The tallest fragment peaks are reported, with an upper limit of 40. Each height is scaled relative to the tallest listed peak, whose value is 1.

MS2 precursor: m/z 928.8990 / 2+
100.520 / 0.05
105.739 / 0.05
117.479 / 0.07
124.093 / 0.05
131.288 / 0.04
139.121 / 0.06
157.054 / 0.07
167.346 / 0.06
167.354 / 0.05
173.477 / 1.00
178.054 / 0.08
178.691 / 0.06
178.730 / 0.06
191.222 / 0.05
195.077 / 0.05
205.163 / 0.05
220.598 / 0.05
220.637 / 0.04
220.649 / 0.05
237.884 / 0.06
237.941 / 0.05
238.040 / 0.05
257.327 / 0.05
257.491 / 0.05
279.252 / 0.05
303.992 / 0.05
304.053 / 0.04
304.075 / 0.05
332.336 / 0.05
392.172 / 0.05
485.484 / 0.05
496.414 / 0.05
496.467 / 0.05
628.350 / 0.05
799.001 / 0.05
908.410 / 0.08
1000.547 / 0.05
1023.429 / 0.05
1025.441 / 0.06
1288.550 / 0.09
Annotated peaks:
y8 908.410
y3 392.172
b2-17 195.077
y9 1023.429
Interpretation: NPDGSVTYDGSLC[Carbamidomethyl]VGC[Carbamidomethyl]R, toss-up, 60%
Neutral mass: 1855.783 Da

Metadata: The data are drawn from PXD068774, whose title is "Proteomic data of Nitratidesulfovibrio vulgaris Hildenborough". In terms of species, the sample is from Nitratidesulfovibrio vulgaris str. Hildenborough. Experimental condition: strain: Hildenborough DSM 644; material: whole cell pellet; treatment: no sulfamethoxazole; dose: 0 µM; medium: hydrogen, acetate, sulfate; time: day 31, late stationary phase; extract: tryptic digest of crude extract. Cleavage enzyme: trypsin. The peptide ions were fragmented by HCD; the mass spectrometer was Orbitrap Fusion.